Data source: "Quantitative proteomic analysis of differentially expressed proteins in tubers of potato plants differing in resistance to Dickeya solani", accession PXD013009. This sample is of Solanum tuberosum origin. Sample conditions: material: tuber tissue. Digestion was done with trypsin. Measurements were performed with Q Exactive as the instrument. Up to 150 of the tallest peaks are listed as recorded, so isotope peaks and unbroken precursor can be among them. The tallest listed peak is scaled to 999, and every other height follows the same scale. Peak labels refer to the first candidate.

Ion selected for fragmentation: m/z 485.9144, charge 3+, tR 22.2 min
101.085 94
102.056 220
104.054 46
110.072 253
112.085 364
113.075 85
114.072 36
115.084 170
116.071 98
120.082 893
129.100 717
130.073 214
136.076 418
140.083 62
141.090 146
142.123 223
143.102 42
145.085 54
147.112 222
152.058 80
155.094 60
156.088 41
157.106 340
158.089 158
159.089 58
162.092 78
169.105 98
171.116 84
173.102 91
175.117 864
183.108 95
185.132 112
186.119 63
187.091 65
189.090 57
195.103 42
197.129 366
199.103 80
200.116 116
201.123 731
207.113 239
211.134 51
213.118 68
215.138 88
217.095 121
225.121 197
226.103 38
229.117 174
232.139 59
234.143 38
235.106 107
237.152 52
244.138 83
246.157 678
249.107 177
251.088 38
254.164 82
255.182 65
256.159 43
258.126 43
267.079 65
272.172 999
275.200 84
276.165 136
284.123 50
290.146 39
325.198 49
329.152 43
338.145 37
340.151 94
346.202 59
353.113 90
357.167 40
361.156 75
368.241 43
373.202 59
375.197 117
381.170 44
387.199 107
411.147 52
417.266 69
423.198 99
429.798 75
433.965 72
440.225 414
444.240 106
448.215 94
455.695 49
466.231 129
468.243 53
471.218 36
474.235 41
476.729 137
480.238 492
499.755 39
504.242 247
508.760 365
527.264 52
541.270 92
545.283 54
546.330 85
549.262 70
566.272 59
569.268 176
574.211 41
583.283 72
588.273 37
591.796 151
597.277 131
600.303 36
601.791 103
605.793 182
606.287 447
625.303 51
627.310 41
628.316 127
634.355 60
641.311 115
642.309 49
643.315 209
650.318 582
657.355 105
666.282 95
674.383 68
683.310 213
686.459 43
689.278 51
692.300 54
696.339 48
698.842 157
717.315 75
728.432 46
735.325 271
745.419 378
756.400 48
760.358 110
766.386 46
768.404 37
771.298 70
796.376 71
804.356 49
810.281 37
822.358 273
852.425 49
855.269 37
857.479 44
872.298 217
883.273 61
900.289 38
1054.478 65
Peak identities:
y1	175.117
y2	246.157
y3	375.197
y4	504.242
y7++	444.240
y8++	508.760
y9++	566.272
y10++	601.791
y11++	650.318
b2	254.164
b3	325.198
b4	440.225
b5	569.268
b6	683.310
b9++	541.270
b10++	605.793
b11++	641.311
y1-NH3	158.089
y5-NH3	643.315
y6-NH3	756.400
y8-H2O++	499.755
b4-NH3	423.198
b6-NH3	666.282
b8-NH3++	468.243
b10-NH3++	597.277
parent-NH3+++	480.238
int. PAD	284.123
immonium E	102.056
Leading candidate: RPADENIREEAR
Match confidence: secure
Chemical formula: C58H98N22O22
Calculated monoisotopic mass: 1454.7226 Da
Precursor mass error: -0.8 ppm
Intensity explained: 29%
Cleavages seen: 10 of 11
Precursor neutral mass: 1454.721 Da